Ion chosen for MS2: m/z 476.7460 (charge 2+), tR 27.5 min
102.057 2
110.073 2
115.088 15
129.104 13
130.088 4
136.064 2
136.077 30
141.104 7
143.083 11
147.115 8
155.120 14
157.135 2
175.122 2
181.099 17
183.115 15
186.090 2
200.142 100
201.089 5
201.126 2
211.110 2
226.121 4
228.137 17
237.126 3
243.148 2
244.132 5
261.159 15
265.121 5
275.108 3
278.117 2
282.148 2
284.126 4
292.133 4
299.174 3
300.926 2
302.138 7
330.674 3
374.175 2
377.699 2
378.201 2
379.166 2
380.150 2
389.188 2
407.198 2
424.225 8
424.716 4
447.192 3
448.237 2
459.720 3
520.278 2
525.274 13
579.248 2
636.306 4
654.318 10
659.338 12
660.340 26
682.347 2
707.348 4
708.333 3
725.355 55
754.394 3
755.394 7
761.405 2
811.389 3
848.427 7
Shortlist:
1) NIAETYNK (confidence 99%)
Mods: none
Calculated mass: 951.4662 Da
Mass error: +11.8 ppm
Matched intensity: 63%
Bond coverage: 6 of 7
Stretches of unproven order: N1-I2
Labelled peaks: Imm-E = 102.06, y1-H2O = 129.10, y1-NH3 = 130.09, Imm-Y = 136.08, y1 = 147.12, a2 = 200.14, int. AE = 201.09, b2-NH3 = 211.11, b2 = 228.14, int. TY-CO = 237.13, y2-H2O = 243.15, y2-NH3 = 244.13, y2 = 261.16, int. TY = 265.12, int. YN = 278.12, b3-NH3 = 282.15, int. AET-H2O = 284.13, b3 = 299.17, int. AET = 302.14, int. TYN = 379.17, y3-NH3 = 407.20, y3 = 424.23, y4 = 525.27, y5-H2O = 636.31, y5 = 654.32, y6-H2O = 707.35, y6-NH3 = 708.33, y6 = 725.36

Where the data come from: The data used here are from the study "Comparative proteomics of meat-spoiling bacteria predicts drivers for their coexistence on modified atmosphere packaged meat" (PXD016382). The sample: material: bacterial cells; medium: meat simulation medium; time: exponential growth phase. Digestion protease: trypsin. Spectra were acquired by HCD fragmentation; the instrument was Q Exactive HF-X.